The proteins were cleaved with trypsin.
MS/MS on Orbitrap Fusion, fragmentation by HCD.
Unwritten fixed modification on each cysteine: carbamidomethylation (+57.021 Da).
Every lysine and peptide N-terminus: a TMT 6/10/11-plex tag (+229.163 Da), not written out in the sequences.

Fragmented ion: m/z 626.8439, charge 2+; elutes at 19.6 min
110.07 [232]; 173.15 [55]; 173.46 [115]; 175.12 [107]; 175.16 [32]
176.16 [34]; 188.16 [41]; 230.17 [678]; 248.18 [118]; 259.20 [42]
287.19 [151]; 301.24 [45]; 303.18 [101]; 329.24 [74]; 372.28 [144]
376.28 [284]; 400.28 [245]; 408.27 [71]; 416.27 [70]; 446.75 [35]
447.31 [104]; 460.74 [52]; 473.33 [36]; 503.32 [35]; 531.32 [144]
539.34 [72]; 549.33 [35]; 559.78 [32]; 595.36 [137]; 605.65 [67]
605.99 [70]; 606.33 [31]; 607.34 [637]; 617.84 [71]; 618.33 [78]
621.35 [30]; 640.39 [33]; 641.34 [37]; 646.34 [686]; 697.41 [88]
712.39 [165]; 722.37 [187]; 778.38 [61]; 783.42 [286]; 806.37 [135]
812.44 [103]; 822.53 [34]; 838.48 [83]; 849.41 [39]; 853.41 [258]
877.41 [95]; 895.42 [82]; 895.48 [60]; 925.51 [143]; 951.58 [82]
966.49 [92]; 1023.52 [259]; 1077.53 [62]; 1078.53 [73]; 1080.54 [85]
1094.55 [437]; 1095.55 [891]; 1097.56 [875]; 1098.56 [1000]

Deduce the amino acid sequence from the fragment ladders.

The 2+ precursor at m/z 626.8439 corresponds to a neutral mass of 1251.673 Da.

y-ion ladder, read starting at the C-terminus, from H2O plus a proton (19.018):
y1 376.28: +357.26 = K(+229.16)
y2 447.31: +71.03 = A
y3 607.34: +160.03 = C(+57.02)
y4 722.37: +115.03 = D
y5 853.41: +131.04 = M
y6 966.49: +113.08 = L/I
From the last y ion to the intact peptide (MH+): 286.19 = G with the terminal +229.16

Reading the b ions from the N-terminus, with a proton (1.007) as the start:
b1 287.19: +286.18 = G with the terminal +229.16
b2 400.28: +113.09 = L/I
b3 531.32: +131.04 = M
b4 646.34: +115.02 = D
b5 806.37: +160.03 = C(+57.02)
b6 877.41: +71.04 = A
Spacing between the final b ion and MH+ minus water: 357.26 = K(+229.16)

GLMDCAK is the matched peptide, and its calculated mass is 1251.672 Da. The masses do not tell L from I, so that choice is not read from the ladders.

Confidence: 0.99
Peaks accounted for: 646.34 [b4]; 230.17 [intact tag]; 607.34 [y3]; 376.28 [y1]; 853.41 [y5]; 400.28 [b2]; 722.37 [y4]; 287.19 [b1]; 531.32 [b3]; 372.28 [a2]; 806.37 [b5]; 447.31 [y2]; 877.41 [b6]; 966.49 [y6]; 618.33 [precursor-NH3^2]; 617.84 [precursor-H2O^2]; 778.38 [a5]; 259.20 [a1]; 849.41 [a6]; 503.32 [a3]